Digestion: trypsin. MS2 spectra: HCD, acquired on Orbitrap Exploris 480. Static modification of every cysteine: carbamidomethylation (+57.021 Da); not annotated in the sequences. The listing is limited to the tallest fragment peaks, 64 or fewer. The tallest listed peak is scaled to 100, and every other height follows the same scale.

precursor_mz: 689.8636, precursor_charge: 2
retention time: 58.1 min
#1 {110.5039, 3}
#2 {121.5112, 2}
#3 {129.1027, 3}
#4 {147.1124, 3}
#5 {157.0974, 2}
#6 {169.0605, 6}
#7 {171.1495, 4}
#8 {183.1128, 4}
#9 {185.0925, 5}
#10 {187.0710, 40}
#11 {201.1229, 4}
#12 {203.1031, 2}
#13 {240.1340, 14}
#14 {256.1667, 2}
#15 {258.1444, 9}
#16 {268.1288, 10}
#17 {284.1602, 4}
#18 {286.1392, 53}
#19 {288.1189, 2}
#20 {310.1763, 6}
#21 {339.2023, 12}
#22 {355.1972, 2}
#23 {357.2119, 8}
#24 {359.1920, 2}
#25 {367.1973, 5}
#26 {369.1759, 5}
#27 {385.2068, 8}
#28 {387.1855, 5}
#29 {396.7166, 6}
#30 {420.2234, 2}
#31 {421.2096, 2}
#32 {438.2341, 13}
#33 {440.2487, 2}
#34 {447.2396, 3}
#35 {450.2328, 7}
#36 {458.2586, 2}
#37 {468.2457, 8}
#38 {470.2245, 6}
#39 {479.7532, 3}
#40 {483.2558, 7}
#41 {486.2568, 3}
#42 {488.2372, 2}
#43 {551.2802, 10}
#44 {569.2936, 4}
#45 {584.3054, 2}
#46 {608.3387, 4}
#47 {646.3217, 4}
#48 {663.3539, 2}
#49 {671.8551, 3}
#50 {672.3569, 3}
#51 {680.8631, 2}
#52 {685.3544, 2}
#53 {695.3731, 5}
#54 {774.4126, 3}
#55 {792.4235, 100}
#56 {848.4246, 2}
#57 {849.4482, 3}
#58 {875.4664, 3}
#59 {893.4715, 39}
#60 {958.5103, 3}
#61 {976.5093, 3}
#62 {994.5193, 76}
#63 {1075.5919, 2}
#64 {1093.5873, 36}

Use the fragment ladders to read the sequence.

Precursor neutral mass is 1377.713 Da (m/z 689.8636, charge state 2+).

y series, reading in from the C-terminus, initial value water plus a proton (19.018):
y1 147.1124: +128.0946 = K
y2 310.1763: +163.0639 = Y
y3 438.2341: +128.0578 = Q
y5 608.3387: +170.1046 = maybe A + V, or G + L/I; order not shown
y6 695.3731: +87.0344 = S
y7 792.4235: +97.0504 = P
y8 893.4715: +101.0480 = T
y9 994.5193: +101.0478 = T
y10 1093.5873: +99.0680 = V
Last y ion to whole peptide (MH+): 285.13 = maybe E + R, or V + W; order not shown

b series read N-terminus first; origin at a proton (1.007):
b? 187.0710: +186.0637 = maybe W, or A + D, or E + G; order not shown
b? 286.1392: +99.0682 = V
b? 385.2068: +99.0676 = V
b? 486.2568: +101.0500 = T

These singly charged ions give only part of the sequence: [gap 186.0637]VVTTPS[gap 170.1046]QYK.

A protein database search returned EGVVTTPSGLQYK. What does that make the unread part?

186.0637 = EG (calculated 186.064)
170.1046 = GL (calculated 170.106)
Peptide mass: 1377.714 Da (calculated).

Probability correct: 99%
Marked peaks:
129.1027: y_1-18
147.1124: y_1
157.0974: int(GV)
169.0605: b_2-18
183.1128: int(VT-18)
185.0925: int(PS)
187.0710: b_2
201.1229: int(VT)
203.1031: int(TT)
256.1667: int(GVV)
258.1444: a_3
268.1288: b_3-18
286.1392: b_3
310.1763: y_2
355.1972: int(PSGL)
357.2119: a_4
367.1973: b_4-18
385.2068: b_4
387.1855: int(TTPS)
396.7166: y_7(2+)
420.2234: y_3-18
421.2096: y_3-17
438.2341: y_3
447.2396: y_8(2+)
458.2586: a_5
468.2457: b_5-18
483.2558: int(PSGLQ)
486.2568: b_5
569.2936: b_6-18
608.3387: y_5
646.3217: int(PSGLQY)
680.8631: p-18(2+)
695.3731: y_6
774.4126: y_7-18
792.4235: y_7
875.4664: y_8-18
893.4715: y_8
976.5093: y_9-18
994.5193: y_9
1093.5873: y_10